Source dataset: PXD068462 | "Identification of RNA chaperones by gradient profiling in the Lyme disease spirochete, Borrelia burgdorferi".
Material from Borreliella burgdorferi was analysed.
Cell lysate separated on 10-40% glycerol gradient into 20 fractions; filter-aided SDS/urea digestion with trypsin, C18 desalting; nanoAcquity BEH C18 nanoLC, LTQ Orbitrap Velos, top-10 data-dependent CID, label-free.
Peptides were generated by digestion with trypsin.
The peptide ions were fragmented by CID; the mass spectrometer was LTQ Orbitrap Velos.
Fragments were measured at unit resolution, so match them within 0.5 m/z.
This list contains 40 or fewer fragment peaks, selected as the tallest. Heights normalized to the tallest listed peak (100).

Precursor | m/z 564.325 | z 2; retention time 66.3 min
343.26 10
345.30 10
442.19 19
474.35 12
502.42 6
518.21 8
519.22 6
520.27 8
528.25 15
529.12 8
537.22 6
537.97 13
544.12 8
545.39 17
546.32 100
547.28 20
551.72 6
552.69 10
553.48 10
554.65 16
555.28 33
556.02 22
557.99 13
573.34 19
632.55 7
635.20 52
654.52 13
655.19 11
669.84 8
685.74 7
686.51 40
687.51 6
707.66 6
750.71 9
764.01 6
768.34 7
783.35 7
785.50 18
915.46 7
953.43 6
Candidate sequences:
1. DNLVIVEGIR - 99%
Modifications: none
Calculated mass: 1126.6346 Da
Cleavages seen: 6 of 9
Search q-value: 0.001
Protein match: Large ribosomal subunit protein uL6 (rplF, O51446)
Protein positions: 21-30
Species: Borreliella burgdorferi
Peak annotations: y6 at 686.51, y5 at 573.34, b4 at 442.19, y7 at 785.50, b6 at 654.52, y4 at 474.35, y3 at 345.30, b3 at 343.26, b7 at 783.35, b9 at 953.43, y6 isotope at 687.51